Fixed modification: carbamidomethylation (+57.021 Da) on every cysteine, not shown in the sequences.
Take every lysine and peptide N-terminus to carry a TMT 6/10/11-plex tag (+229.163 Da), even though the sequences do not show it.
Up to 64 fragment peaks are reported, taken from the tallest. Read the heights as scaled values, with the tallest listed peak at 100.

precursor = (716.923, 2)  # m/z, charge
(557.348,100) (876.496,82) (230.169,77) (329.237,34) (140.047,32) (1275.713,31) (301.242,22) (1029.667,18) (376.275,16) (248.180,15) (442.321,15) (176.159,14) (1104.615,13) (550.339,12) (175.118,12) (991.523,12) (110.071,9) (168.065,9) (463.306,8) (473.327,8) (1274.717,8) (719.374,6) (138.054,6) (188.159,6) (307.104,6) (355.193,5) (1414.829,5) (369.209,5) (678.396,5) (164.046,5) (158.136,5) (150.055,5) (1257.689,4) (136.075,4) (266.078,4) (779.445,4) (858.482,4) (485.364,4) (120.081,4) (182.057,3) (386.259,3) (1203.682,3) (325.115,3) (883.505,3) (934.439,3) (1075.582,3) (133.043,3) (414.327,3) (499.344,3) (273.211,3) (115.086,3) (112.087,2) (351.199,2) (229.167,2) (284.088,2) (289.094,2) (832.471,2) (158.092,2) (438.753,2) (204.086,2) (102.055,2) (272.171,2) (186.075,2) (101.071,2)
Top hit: VLDPTQSSK
Match probability: 0.99
Modifications: only the fixed ones | Formula: C57[13C]8H111N13[15N]2O20 | Matched intensity: 60% | Bonds covered: 8 of 8 | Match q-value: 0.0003 | Protein match: SH2 domain-containing protein (NEMVEDRAFT_v1g243141, A7S653) | Position in protein: 402-410 | Organism: Nematostella vectensis | Residues whose order the peaks leave open: none
Matched peaks:
(557.348,100)[b3] (876.496,82)[y6] (230.169,77)[intact tag] (329.237,34)[b1] (140.047,32)[unassigned] (1275.713,31)[unassigned] (301.242,22)[a1] (1029.667,18)[unassigned] (376.275,16)[y1] (248.180,15)[unassigned] (442.321,15)[b2] (176.159,14)[unassigned] (1104.615,13)[y8] (550.339,12)[y3] (175.118,12)[unassigned] (991.523,12)[y7] (110.071,9)[unassigned] (168.065,9)[unassigned] (463.306,8)[y2] (473.327,8)[unassigned] (1274.717,8)[unassigned] (719.374,6)[unassigned] (138.054,6)[unassigned] (188.159,6)[unassigned] (307.104,6)[unassigned] (355.193,5)[unassigned] (1414.829,5)[unassigned] (369.209,5)[unassigned] (678.396,5)[y4] (164.046,5)[unassigned] (158.136,5)[unassigned] (150.055,5)[unassigned] (1257.689,4)[unassigned] (136.075,4)[unassigned] (266.078,4)[unassigned] (779.445,4)[y5] (858.482,4)[y6-H2O] (485.364,4)[unassigned] (120.081,4)[unassigned] (182.057,3)[unassigned] (386.259,3)[unassigned] (1203.682,3)[unassigned] (325.115,3)[unassigned] (883.505,3)[b6] (934.439,3)[unassigned] (1075.582,3)[unassigned] (133.043,3)[unassigned] (414.327,3)[a2] (499.344,3)[unassigned] (273.211,3)[unassigned] (115.086,3)[unassigned] (112.087,2)[unassigned] (351.199,2)[unassigned] (229.167,2)[unassigned] (284.088,2)[unassigned] (289.094,2)[unassigned] (832.471,2)[unassigned] (158.092,2)[unassigned] (438.753,2)[y6++] (204.086,2)[unassigned] (102.055,2)[unassigned] (272.171,2)[unassigned] (186.075,2)[unassigned] (101.071,2)[imm(Q)]

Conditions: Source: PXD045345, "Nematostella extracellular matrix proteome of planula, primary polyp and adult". Source organism: Nematostella vectensis. The sample: material: decellularized mesoglea (extracellular matrix). enzyme=trypsin. MS/MS acquired on Q Exactive.